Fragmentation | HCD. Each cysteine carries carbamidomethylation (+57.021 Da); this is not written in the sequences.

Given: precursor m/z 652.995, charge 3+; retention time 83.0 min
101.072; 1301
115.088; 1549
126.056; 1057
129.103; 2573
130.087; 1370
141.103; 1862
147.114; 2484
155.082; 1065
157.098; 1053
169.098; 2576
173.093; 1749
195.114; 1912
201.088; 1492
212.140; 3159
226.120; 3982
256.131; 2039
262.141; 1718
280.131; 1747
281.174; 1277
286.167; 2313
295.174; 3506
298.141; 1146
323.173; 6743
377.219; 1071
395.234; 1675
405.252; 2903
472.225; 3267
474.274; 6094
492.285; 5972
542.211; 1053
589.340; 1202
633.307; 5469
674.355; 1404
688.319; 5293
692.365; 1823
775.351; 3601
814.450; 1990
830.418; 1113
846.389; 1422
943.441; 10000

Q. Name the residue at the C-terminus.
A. K = lysine.

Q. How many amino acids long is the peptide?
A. The peptide has 19 residues.

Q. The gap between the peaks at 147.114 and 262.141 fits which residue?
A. Taking the difference yields 115.027, in agreement with aspartate (D), residue mass 115.027.

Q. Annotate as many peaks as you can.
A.
mz,ion
147.114,y1
262.141,y2
688.319,y6
775.351,y7
846.389,y8
943.441,y9
472.225,y9++
633.307,y12++
830.418,y16++
201.088,b2
298.141,b3
692.365,b7
129.103,y1-H2O
130.087,y1-NH3
280.131,b3-H2O
674.355,b7-H2O
173.093,a2
141.103,int. AP-CO
169.098,int. AP
195.114,int. PP
226.120,int. PQ
256.131,int. PAS
323.173,int. PPQ
395.234,int. PPLS
405.252,int. PPPL
492.285,int. PPPLS
542.211,int. PAEED
589.340,int. PPPLSP
101.072,Imm-Q

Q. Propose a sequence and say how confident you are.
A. EAPPPLSPPQPASPAEEDK - 99%

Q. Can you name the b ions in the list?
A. b2, b3 and b7.